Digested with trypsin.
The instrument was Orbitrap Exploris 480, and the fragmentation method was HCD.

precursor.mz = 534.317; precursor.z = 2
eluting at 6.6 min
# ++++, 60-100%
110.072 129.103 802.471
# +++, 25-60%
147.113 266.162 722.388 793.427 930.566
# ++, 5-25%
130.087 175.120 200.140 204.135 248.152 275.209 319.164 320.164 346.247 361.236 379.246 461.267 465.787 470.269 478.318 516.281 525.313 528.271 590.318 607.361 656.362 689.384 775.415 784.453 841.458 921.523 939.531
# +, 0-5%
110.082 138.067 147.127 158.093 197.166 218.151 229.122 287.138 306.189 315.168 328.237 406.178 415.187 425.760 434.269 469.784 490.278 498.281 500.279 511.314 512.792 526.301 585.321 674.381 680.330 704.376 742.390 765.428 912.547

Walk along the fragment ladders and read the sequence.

The precursor's neutral mass is 1066.619 Da, given m/z 534.317 and charge 2+.

y ladder from the C-terminus, baseline water + proton = 19.018:
y1 147.113: +128.095 = K
y2 275.209: +128.096 = K
y3 346.247: +71.038 = A
y5 590.318: +244.071 = a gap that may be D + E, or M(+15.99) + P (this step gives no order)
y6 689.384: +99.066 = V
y7 802.471: +113.087 = L/I
y8 930.566: +128.095 = K
What is left from the last y ion to MH+: 137.06 = H

b ladder, starting at 1.007 for a proton, read from the N-terminus:
b2 266.162: +265.155 = a gap that may be H + K (this step gives no order)
b3 379.246: +113.084 = L/I
b4 478.318: +99.072 = V
b5 607.361: +129.043 = E
b6 722.388: +115.027 = D
b7 793.427: +71.039 = A
b8 921.523: +128.096 = K
Subtracting water and the last b ion from MH+: 128.09 = K

The matched peptide reads HKIVEDAKK and has a calculated mass of 1066.613 Da. The ladders do not distinguish L from I.

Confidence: 0.99
Peaks accounted for: 802.471 y7 | 129.103 y1-H2O | 110.072 H immonium | 266.162 b2 | 147.113 y1 | 930.566 y8 | 793.427 b7 | 722.388 b6 | 689.384 y6 | 346.247 y3 | 525.313 prec-H2O(2+) | 379.246 b3 | 921.523 b8 | 465.787 y8(2+) | 248.152 b2-H2O | 130.087 y1-NH3 | 361.236 b3-H2O | 275.209 y2 | 784.453 y7-H2O | 200.140 internal AK | 590.318 y5 | 478.318 b4 | 775.415 b7-H2O | 607.361 b5 | 704.376 b6-H2O | 415.187 internal VEDA | 765.428 a7 | 315.168 internal DAK | 912.547 y8-H2O | 328.237 y3-H2O